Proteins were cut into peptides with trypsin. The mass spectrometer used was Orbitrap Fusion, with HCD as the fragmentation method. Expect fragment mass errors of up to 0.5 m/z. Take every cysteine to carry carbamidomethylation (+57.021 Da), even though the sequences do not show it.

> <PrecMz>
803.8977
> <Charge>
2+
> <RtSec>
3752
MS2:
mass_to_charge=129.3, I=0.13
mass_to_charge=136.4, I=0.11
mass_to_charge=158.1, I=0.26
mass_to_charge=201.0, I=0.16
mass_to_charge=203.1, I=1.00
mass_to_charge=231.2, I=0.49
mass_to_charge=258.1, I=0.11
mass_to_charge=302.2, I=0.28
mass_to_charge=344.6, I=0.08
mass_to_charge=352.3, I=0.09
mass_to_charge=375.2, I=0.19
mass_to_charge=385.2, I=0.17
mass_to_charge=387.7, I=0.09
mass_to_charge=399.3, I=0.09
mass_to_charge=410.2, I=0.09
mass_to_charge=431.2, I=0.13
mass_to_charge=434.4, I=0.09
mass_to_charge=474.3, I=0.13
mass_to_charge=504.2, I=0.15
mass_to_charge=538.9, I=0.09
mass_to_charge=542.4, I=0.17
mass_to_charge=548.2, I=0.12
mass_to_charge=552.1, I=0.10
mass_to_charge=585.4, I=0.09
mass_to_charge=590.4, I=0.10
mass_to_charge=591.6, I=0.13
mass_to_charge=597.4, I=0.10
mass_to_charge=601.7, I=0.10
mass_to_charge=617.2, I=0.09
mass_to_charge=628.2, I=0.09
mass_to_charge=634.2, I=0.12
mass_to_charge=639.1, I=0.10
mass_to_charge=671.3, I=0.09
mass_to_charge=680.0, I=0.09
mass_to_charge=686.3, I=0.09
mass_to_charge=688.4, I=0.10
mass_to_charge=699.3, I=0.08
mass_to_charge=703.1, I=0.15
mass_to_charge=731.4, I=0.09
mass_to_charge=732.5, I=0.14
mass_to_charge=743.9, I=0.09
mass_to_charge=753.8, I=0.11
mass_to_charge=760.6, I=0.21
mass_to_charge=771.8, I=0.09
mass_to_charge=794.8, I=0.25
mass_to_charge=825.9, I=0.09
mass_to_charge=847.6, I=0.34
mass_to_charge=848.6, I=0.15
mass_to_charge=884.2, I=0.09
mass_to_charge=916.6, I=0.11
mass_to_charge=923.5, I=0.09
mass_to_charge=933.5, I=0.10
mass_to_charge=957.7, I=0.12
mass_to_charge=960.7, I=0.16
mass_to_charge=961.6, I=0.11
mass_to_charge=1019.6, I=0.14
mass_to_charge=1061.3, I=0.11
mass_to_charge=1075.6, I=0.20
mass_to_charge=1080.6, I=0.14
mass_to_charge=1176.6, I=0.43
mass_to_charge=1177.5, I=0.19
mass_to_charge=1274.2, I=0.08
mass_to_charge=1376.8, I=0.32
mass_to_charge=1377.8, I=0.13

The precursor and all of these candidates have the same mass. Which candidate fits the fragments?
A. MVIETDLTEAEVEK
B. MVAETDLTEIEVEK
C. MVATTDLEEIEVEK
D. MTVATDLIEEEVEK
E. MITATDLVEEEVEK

Best fit: B

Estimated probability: 99%
Matched peaks:
- 203.1: a2
- 231.2: b2
- 1176.6: y10
- 847.6: y7
- 1376.8: y12
- 302.2: b3
- 794.8: precursor-H2O++
- 760.6: b7
- 1075.6: y9
- 1177.5: y10 isotope
- 375.2: y3
- 960.7: y8
- 848.6: y7 isotope
- 504.2: y4
- 431.2: b4
- 1377.8: y12 isotope
- 258.1: y2-H2O
- 961.6: y8 isotope
- 617.2: y5